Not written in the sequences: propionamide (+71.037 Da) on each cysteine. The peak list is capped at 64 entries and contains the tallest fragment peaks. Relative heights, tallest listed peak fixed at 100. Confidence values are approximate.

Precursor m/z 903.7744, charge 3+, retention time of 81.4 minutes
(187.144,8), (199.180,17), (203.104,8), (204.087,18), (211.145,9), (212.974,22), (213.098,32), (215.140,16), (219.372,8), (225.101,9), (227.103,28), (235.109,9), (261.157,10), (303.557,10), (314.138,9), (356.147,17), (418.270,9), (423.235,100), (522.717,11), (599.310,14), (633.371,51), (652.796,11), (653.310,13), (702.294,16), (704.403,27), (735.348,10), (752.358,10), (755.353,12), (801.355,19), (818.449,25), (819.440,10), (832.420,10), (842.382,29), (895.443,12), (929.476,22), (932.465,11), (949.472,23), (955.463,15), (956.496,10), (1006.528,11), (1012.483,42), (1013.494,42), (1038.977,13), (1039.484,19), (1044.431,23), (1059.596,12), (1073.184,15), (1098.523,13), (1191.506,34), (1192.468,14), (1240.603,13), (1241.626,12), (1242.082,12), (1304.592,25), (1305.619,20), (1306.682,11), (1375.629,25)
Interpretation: DFSSHQVNEFLAQM[+15.9949]LQNAPLPLGH (almost certain)
Elemental formula: C120H181N33O37S | Monoisotopic mass: 2708.3017 Da | Precursor error: -0.1 ppm | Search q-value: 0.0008 | Source protein: Leukotriene A-4 hydrolase (LTA4H, Q3SZH7) | Position in protein: 494-517 | Taxon: Bos taurus | Measured neutral mass: 2708.301 Da | Peptide ends: one end was not made by the enzyme
Peak annotations:
(187.144,8) = unassigned, (199.180,17) = unassigned, (203.104,8) = unassigned, (204.087,18) = unassigned, (211.145,9) = internal PL, (212.974,22) = unassigned, (213.098,32) = y2, (215.140,16) = unassigned, (219.372,8) = unassigned, (225.101,9) = unassigned, (227.103,28) = unassigned, (235.109,9) = a2, (261.157,10) = internal FL, (303.557,10) = unassigned, (314.138,9) = unassigned, (356.147,17) = unassigned, (418.270,9) = unassigned, (423.235,100) = y4, (522.717,11) = b9(2+), (599.310,14) = unassigned, (633.371,51) = y6, (652.796,11) = b11(2+), (653.310,13) = unassigned, (702.294,16) = b6, (704.403,27) = y7, (735.348,10) = unassigned, (752.358,10) = b13(2+), (755.353,12) = unassigned, (801.355,19) = b7, (818.449,25) = y8, (819.440,10) = unassigned, (832.420,10) = unassigned, (842.382,29) = unassigned, (895.443,12) = unassigned, (929.476,22) = y9-17, (932.465,11) = unassigned, (949.472,23) = unassigned, (955.463,15) = unassigned, (956.496,10) = unassigned, (1006.528,11) = unassigned, (1012.483,42) = unassigned, (1013.494,42) = unassigned, (1038.977,13) = b18(2+), (1039.484,19) = b18(2+) iso1, (1044.431,23) = b9, (1059.596,12) = y10, (1073.184,15) = unassigned, (1098.523,13) = unassigned, (1191.506,34) = b10, (1192.468,14) = unassigned, (1240.603,13) = b22-17(2+), (1241.626,12) = unassigned, (1242.082,12) = unassigned, (1304.592,25) = b11, (1305.619,20) = unassigned, (1306.682,11) = unassigned, (1375.629,25) = b12

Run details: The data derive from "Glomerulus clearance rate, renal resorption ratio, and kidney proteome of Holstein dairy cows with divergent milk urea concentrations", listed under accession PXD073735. The sample under study is from Bos taurus. Sample details: strain: German Holstein; material: kidney cortex and medulla; medium: total mixed ration, 15% crude protein. Digestion was done with trypsin. The experiment used Q Exactive HF as its mass spectrometer.